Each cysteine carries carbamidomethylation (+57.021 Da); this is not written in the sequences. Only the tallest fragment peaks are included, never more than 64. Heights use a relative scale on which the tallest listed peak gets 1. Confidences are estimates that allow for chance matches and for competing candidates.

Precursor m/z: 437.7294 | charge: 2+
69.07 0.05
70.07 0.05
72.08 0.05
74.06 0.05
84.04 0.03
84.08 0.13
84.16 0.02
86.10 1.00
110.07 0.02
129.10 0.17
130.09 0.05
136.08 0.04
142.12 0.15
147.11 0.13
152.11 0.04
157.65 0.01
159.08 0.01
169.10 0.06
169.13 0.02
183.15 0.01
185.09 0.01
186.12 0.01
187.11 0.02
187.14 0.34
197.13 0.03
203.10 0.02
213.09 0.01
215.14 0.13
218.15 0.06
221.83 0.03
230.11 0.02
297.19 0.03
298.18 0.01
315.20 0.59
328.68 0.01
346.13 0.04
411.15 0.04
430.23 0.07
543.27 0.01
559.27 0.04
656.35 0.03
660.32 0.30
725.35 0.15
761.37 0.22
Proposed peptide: ITTEDPAK 99%
Mods: none; Precursor mass error: -0.1 ppm; Explained intensity: 83%; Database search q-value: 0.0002; Protein match: Pyruvate carboxylase (SMACR_05967, A0A8S8ZUM7); Protein's organism: Sordaria macrospora; Measured neutral mass: 873.444 Da
Fragment ions: immonium P = 70.07 | immonium T = 74.06 | immonium E-H2O = 84.04 | immonium K-NH3 = 84.08 | immonium L/I = 86.10 | y1-H2O = 129.10 | y1-NH3 = 130.09 | y1 = 147.11 | internal PA = 169.10 | internal DP-CO = 185.09 | a2 = 187.14 | b2-H2O = 197.13 | internal TT = 203.10 | internal DP = 213.09 | b2 = 215.14 | y2 = 218.15 | y3-H2O = 297.19 | b3-H2O = 298.18 | y3 = 315.20 | internal TED = 346.13 | y4 = 430.23 | y5 = 559.27 | y6 = 660.32 | y7 = 761.37

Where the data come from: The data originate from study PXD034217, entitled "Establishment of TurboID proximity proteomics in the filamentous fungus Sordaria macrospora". The sample was sourced from Sordaria macrospora. Protein digestion was performed with trypsin. MS instrument: Q Exactive HF. The software merged each recognised isotope cluster into one peak at charge 1.